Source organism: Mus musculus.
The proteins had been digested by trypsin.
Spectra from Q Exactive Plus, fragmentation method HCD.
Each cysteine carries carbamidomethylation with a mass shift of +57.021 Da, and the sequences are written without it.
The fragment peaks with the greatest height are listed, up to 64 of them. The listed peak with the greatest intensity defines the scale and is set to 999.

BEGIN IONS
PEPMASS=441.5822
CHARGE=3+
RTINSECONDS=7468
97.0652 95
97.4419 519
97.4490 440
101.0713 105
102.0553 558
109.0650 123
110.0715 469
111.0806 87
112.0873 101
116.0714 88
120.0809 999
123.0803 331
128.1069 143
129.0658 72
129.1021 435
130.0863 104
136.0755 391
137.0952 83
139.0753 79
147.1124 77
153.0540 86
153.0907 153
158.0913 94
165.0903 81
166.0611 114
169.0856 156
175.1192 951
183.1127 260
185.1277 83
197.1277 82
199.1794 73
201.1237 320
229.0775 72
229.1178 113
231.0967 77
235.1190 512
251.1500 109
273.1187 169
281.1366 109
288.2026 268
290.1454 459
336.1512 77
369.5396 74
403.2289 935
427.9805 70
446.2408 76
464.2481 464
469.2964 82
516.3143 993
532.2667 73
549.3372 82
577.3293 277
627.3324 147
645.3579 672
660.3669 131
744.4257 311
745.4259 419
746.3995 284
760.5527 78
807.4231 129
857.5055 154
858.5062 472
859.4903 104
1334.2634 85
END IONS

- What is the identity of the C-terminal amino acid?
  Arginine, i.e. R.

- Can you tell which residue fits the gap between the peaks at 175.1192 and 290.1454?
  The gap equals 115.0262 and corresponds to aspartate (D), which has a residue mass of 115.0269.

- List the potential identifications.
  - KTSFLTELIDR - very strong, 99%

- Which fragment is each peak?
  y1 = 175.1192, y2 = 290.1454, y3 = 403.2289, y4 = 516.3143, y5 = 645.3579, y6 = 746.3995, y7 = 859.4903, b4 = 464.2481, b5 = 577.3293, b7 = 807.4231, y1-NH3 = 158.0913, y2-NH3 = 273.1187, b4-H2O = 446.2408, b6-H2O = 660.3669, a5 = 549.3372, internal-ID-CO = 201.1237, internal-ID = 229.1178, internal-TE = 231.0967, imm E = 102.0553, imm R-NH3 = 112.0873, imm F = 120.0809

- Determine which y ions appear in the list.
  y1, y2, y3, y4, y5, y6 and y7.